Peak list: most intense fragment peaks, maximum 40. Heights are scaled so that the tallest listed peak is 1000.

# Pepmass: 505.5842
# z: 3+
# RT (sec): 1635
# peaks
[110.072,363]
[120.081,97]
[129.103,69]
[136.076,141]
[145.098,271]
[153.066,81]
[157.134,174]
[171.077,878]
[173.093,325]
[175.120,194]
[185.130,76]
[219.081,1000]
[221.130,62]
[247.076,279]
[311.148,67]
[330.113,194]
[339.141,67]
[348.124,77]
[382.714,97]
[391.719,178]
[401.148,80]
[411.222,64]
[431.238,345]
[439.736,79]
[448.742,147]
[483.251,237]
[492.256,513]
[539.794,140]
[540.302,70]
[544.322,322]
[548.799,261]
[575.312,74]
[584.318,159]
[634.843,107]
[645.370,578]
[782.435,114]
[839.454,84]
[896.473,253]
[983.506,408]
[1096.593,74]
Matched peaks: a(2) at 219.081, y(6) at 645.370, y(10)^2+ at 492.256, y(10) at 983.506, H immonium at 110.072, y(4) at 431.238, internal-TA at 173.093, y(5) at 544.322, b(2) at 247.076, internal-TA-CO at 145.098, y(11)^2+ at 548.799, y(9) at 896.473, y(10)-H2O^2+ at 483.251, b(3)-H2O at 330.113, y(1) at 175.120, y(7)^2+ at 391.719, internal-AL-CO at 157.134, y(12)^2+ at 584.318, y(9)^2+ at 448.742, y(11)-H2O^2+ at 539.794, y(7) at 782.435, y(13)^2+ at 634.843, y(7)-H2O^2+ at 382.714, y(8) at 839.454, b(4)-H2O at 401.148, y(9)-H2O^2+ at 439.736, b(3) at 348.124, internal-AL at 185.130, y(11) at 1096.593, y(12)-H2O^2+ at 575.312, internal-SGGH at 339.141, y(8)-H2O^2+ at 411.222
ID: DMTALSGGHTIGQAR [firm]
Calculated mass: 1513.7307 Da | Precursor error: +0.0 ppm | Intensity explained: 83% | Backbone bonds with an ion: 11 of 14 | Observed mass: 1513.731 Da | Residues the ladder does not order: D1-M2, G12-A14

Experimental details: The digesting enzyme was trypsin. Fragmentation = HCD.